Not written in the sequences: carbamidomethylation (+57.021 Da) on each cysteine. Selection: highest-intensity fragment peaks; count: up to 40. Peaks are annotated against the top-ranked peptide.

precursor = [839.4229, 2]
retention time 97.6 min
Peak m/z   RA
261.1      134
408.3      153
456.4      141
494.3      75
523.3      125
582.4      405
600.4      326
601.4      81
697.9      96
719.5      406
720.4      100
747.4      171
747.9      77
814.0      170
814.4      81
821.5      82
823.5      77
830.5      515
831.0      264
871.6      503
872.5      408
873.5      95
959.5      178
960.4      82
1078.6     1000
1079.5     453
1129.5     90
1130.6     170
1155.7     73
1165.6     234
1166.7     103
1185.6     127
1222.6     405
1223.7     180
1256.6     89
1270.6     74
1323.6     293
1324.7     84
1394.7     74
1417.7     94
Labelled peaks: 1078.6 [y(10)] | 830.5 [precursor-H2O^2+] | 1079.5 [y(10) iso1] | 719.5 [y(7)] | 582.4 [b(7)-H2O] | 1222.6 [y(12)] | 600.4 [b(7)] | 1323.6 [y(13)] | 1165.6 [y(11)] | 1223.7 [y(12) iso1] | 959.5 [b(10)] | 747.4 [y(15)^2+] | 408.3 [y(4)] | 456.4 [b(5)] | 261.1 [y(3)] | 523.3 [y(5)] | 1166.7 [y(11) iso1] | 720.4 [y(7) iso1] | 697.9 [y(14)^2+] | 1417.7 [b(14)] | 1324.7 [y(13) iso1] | 960.4 [b(10) iso1] | 601.4 [b(7) iso1] | 1394.7 [y(14)] | 1270.6 [b(13)] | 1155.7 [b(12)]
Match: AIVATGSPFDPVDFGGK (0.99)
Modifications: none | Formula: C77H116N18O24 | Monoisotopic mass: 1676.8410 Da | Bonds covered: 10 of 16 | Protein match: Malic enzyme (AB1Y20_021326, A0AB34JLQ1)

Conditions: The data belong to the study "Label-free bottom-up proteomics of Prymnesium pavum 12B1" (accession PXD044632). Sample origin: Prymnesium parvum. Sample conditions: strain: 12B1; material: lyophilized cell pellet; extract: tryptic peptides (urea/SDS lysate). The enzyme used for digestion was trypsin. Recorded with CID fragmentation (instrument: Orbitrap Fusion). Low-resolution MS/MS; allow 0.5 m/z on fragment masses.